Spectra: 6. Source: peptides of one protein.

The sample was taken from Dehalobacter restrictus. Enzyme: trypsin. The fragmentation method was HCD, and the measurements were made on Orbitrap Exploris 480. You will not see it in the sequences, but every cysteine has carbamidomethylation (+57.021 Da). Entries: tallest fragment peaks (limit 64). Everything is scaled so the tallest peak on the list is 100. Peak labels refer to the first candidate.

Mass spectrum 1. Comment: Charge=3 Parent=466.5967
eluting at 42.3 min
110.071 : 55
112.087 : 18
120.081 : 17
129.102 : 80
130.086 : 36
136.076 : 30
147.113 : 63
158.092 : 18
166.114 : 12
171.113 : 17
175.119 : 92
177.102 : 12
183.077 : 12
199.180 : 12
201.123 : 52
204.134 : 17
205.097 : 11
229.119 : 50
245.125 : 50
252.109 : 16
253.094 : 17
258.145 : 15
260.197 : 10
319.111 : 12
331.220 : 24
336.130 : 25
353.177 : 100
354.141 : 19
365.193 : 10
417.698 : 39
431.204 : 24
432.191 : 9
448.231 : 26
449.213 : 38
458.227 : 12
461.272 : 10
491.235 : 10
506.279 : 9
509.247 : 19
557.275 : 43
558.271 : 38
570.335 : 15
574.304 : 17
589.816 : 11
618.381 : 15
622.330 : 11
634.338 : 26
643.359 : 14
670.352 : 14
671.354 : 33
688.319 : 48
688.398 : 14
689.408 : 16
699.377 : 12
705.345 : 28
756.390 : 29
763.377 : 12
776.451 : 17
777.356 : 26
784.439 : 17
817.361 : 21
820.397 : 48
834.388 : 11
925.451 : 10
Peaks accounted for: 110.071 immonium H; 129.102 y1-H2O+; 130.086 y1-NH3+; 147.113 y1+; 252.109 b2+; 365.193 b3+; 491.235 b5-H2O+; 509.247 b5+; 618.381 y5+; 622.330 b6+; 763.377 b8-NH3+; 776.451 y7+
Match: NHLSGISATELKK
ID confidence: 99%
Not ruled out: none in contention

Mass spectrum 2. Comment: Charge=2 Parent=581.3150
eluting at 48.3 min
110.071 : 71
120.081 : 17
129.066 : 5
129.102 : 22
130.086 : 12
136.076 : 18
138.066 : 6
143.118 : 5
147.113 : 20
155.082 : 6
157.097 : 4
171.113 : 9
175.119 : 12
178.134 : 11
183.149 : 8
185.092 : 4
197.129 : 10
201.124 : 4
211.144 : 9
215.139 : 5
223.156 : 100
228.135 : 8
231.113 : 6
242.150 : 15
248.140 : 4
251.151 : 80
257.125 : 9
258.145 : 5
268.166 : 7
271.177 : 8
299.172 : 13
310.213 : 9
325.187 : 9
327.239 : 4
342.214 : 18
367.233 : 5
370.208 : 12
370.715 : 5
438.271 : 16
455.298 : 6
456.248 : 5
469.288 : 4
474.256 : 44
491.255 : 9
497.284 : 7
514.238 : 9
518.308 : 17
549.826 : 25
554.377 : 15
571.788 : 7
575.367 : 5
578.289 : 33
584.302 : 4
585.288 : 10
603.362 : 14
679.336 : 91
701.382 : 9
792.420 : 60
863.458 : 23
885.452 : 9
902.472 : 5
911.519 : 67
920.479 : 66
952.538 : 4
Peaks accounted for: 129.066 b2+; 175.119 y1+; 228.135 int GLG; 242.150 b3+; 271.177 a4+; 299.172 b4+; 342.214 a5+; 370.208 b5+; 491.255 y4+; 578.289 y5+; 679.336 y6+; 792.420 y7+; 863.458 y8+; 902.472 y9-H2O+; 920.479 y9+
Match: AGLGALTSTQSR
ID confidence: 99%
Not ruled out: none in contention

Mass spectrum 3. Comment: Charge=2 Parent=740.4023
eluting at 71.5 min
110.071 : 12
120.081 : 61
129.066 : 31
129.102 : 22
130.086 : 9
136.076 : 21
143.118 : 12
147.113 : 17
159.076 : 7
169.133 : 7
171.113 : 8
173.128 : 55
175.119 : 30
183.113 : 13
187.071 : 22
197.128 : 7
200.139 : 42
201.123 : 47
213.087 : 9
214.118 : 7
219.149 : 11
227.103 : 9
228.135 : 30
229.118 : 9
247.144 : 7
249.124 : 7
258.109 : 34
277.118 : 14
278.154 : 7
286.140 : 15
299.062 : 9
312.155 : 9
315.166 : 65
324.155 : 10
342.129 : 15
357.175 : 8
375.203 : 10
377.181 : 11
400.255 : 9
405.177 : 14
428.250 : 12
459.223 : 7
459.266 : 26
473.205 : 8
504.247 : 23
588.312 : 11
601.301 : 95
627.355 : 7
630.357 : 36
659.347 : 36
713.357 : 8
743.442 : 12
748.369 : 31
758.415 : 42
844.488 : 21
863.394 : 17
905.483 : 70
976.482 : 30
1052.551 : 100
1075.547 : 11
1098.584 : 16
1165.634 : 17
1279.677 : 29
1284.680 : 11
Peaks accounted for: 120.081 immonium F; 143.118 int VA-CO; 159.076 int EG-CO; 171.113 int VA; 173.128 a2+; 175.119 y1+; 183.113 b2-H2O+; 187.071 int EG; 200.139 int NI-CO; 201.123 b2+; 214.118 int VN; 219.149 int FV-CO; 228.135 int NI; 247.144 int FV; 315.166 b3+; 357.175 int VAEG; 375.203 int NIF; 400.255 a4+; 428.250 b4+; 459.266 y4+; 588.312 y5+; 659.347 y6+; 758.415 y7+; 905.483 y8+; 1052.551 y9+; 1165.634 y10+; 1279.677 y11+
Match: TVNIFFVAEGINR
ID confidence: 99%
Not ruled out: none in contention
Further peaks fit a co-eluting peptide: GAEFVLDFPPEMK [z=2] - 129.066 b2+; 147.113 y1+; 258.109 b3+; 278.154 y2+; 405.177 b4+; 504.247 b5+; 601.301 y5+; 748.369 y6+; 863.394 y7+; 976.482 b9+; 1075.547 y9+

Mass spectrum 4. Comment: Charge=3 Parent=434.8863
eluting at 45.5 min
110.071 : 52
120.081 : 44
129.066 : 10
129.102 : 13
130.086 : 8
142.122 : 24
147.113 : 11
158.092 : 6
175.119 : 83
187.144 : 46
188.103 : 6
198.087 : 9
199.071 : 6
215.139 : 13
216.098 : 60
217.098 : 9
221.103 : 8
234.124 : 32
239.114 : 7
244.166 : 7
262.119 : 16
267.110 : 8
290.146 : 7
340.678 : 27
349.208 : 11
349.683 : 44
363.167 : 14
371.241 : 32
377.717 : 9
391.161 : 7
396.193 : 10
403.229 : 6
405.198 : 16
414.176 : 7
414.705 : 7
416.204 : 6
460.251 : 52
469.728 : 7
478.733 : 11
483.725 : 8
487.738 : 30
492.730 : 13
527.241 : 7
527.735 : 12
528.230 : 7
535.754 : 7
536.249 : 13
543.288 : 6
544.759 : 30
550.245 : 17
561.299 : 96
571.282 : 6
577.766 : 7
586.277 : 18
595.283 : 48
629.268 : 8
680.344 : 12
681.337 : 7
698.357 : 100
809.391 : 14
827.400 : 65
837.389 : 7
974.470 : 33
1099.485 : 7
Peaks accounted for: 110.071 immonium H; 120.081 immonium F; 158.092 y1-NH3+; 175.119 y1+; 187.144 a2+; 188.103 int TN-CO; 198.087 int TN-H2O; 215.139 b2+; 216.098 int TN; 221.103 int HT-H2O; 234.124 int NF-CO; 239.114 int HT; 262.119 int NF; 267.110 int EH; 290.146 y2+; 340.678 y6-H2O++; 349.683 y6++; 363.167 b6-NH3++; 391.161 int NFE; 403.229 y3+; 405.198 y7-H2O++; 414.176 int FEH; 460.251 y4+; 478.733 y8-H2O++; 487.738 y8++; 535.754 y9-H2O++; 536.249 y9-NH3++; 543.288 y5-H2O+; 544.759 y9++; 561.299 y5+; 586.277 y10-H2O++; 595.283 y10++; 680.344 y6-H2O+; 681.337 y6-NH3+; 698.357 y6+; 809.391 y7-H2O+; 827.400 y7+; 974.470 y8+
Match: ITNFEHTGLDR
ID confidence: 99%
Not ruled out: none in contention

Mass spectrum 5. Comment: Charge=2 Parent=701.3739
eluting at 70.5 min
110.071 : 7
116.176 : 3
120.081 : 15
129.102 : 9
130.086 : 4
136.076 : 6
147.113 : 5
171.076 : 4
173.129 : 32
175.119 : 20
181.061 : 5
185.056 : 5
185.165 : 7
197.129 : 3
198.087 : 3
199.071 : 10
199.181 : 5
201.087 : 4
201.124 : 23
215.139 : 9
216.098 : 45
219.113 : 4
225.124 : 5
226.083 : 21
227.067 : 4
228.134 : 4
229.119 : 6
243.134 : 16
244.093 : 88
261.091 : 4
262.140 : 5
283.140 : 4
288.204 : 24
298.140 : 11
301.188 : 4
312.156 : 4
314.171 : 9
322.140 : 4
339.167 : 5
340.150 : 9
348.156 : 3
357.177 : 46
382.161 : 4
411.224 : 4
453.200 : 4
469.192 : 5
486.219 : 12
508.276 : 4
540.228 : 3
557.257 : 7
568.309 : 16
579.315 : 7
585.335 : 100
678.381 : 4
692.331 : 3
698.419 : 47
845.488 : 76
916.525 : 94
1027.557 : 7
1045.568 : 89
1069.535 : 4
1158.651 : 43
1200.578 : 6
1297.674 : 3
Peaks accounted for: 120.081 immonium F; 175.119 y1+; 201.087 int EA; 215.139 int EL-CO; 216.098 a2+; 219.113 int AF; 225.124 int EL-H2O; 226.083 b2-H2O+; 227.067 b2-NH3+; 243.134 int EL; 244.093 b2+; 288.204 y2+; 298.140 int PAE; 314.171 int LEA; 339.167 b3-H2O+; 340.150 b3-NH3+; 348.156 int EAF; 357.177 b3+; 411.224 int LPAE; 469.192 b4-NH3+; 486.219 b4+; 540.228 b5-NH3+; 557.257 b5+; 568.309 y5-NH3+; 585.335 y5+; 698.419 y6+; 845.488 y7+; 916.525 y8+; 1027.557 y9-H2O+; 1045.568 y9+; 1158.651 y10+
Match: NELEAFLPAELR
ID confidence: 99%
Not ruled out: none in contention

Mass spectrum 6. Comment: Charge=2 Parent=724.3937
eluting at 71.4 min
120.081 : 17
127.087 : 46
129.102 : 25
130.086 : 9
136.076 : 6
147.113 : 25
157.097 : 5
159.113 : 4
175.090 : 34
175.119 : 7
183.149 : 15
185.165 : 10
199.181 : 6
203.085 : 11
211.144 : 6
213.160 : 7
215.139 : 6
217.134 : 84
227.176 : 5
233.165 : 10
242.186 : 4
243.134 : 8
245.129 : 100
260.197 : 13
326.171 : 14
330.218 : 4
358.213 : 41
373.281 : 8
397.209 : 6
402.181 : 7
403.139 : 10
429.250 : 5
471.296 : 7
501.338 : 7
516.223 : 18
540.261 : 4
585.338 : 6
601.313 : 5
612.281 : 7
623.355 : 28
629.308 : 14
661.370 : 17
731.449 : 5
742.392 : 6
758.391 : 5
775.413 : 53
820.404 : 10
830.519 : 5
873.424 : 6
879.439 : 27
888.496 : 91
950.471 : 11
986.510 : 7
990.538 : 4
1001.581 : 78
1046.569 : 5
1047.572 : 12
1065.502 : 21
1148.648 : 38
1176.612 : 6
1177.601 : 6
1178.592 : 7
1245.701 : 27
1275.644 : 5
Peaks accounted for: 120.081 immonium F; 129.102 y1-H2O+; 130.086 y1-NH3+; 147.113 y1+; 175.090 a2+; 199.181 int IL-CO; 203.085 b2+; 217.134 int PF-CO; 227.176 int IL; 242.186 y2-H2O+; 245.129 int PF; 260.197 y2+; 358.213 int PFI; 373.281 y3+; 402.181 int CQL; 403.139 int NCQ; 471.296 int PFIL; 501.338 y4+; 516.223 int LNCQ; 585.338 int PFILN; 623.355 y10++; 661.370 y5+; 758.391 y6-NH3+; 775.413 y6+; 888.496 y7+; 1001.581 y8+; 1148.648 y9+; 1245.701 y10+
Match: AMPFILNCQLLK
ID confidence: 99%
Not ruled out: none in contention

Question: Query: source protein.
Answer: FAD-dependent thymidylate synthase (GQ588_02615, A0A857DEC8).

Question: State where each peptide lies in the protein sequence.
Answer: ITNFEHTGLDR (3-13), NHLSGISATELKK (21-33), TVNIFFVAEGINR (37-49), NELEAFLPAELR (172-183), AGLGALTSTQSR (229-240), AMPFILNCQLLK (354-365).

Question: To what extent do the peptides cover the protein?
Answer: The sequence coverage is 73 of 444 residues, equal to 16%.